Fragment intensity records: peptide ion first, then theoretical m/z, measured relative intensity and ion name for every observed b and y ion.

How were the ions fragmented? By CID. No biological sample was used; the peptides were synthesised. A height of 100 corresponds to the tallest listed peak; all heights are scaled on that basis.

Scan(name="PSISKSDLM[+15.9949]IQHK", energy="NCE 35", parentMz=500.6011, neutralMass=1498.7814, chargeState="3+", msms=[(147.113, 2, "y1"), (185.092, 8, "b2"), (257.155, 1, "b5(2+)"), (263.161, 1, "y4(2+)"), (284.172, 3, "y2"), (298.176, 4, "b3"), (336.679, 3, "y5(2+)"), (358.185, 4, "b7(2+)"), (385.208, 3, "b4"), (393.221, 8, "y6(2+)"), (412.230, 5, "y3"), (488.244, 21, "b9(2+)"), (494.250, 100, "y8(2+)"), (513.303, 3, "b5"), (525.314, 5, "y4"), (558.298, 4, "y9(2+)"), (600.335, 6, "b6"), (601.814, 16, "y10(2+)"), (608.816, 3, "b11(2+)"), (658.356, 32, "y11(2+)"), (672.350, 19, "y5"), (677.345, 6, "b12(2+)"), (701.872, 44, "y12(2+)"), (715.362, 5, "b7"), (785.434, 2, "y6"), (828.446, 3, "b8"), (900.461, 1, "y7"), (975.482, 1, "b9"), (987.493, 2, "y8"), (1088.566, 1, "b10"), (1115.588, 1, "y9"), (1202.620, 1, "y10"), (1216.624, 1, "b11")])

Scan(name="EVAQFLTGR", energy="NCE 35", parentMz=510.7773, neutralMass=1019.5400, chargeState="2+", msms=[(175.119, 10, "y1"), (229.118, 12, "b2"), (232.140, 34, "y2"), (297.174, 1, "y5(2+)"), (300.155, 5, "b3"), (333.188, 95, "y3"), (361.203, 11, "y6(2+)"), (396.722, 26, "y7(2+)"), (428.214, 8, "b4"), (446.256, 64, "y8(2+)"), (446.272, 64, "y4"), (575.282, 12, "b5"), (593.341, 100, "y5"), (688.366, 12, "b6"), (721.399, 12, "y6"), (789.414, 6, "b7"), (792.436, 33, "y7"), (846.436, 5, "b8")])

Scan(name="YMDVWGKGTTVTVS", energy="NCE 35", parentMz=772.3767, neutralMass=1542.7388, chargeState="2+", msms=[(295.111, 6, "b2"), (306.166, 13, "y3"), (405.234, 5, "y4"), (410.138, 26, "b3"), (425.237, 1, "y9(2+)"), (469.215, 3, "b8(2+)"), (506.282, 7, "y5"), (509.206, 33, "b4"), (518.277, 1, "y10(2+)"), (570.263, 24, "b10(2+)"), (607.330, 3, "y6"), (619.797, 8, "b11(2+)"), (625.325, 3, "y12(2+)"), (664.351, 8, "y7"), (670.321, 73, "b12(2+)"), (695.286, 43, "b5"), (719.855, 71, "b13(2+)"), (752.307, 6, "b6"), (792.446, 6, "y8"), (849.468, 47, "y9"), (880.402, 42, "b7"), (937.424, 3, "b8"), (1035.547, 60, "y10"), (1038.471, 22, "b9"), (1134.615, 7, "y11"), (1139.519, 15, "b10"), (1238.587, 100, "b11"), (1249.642, 11, "y12"), (1339.635, 28, "b12"), (1380.683, 1, "y13"), (1438.703, 1, "b13")])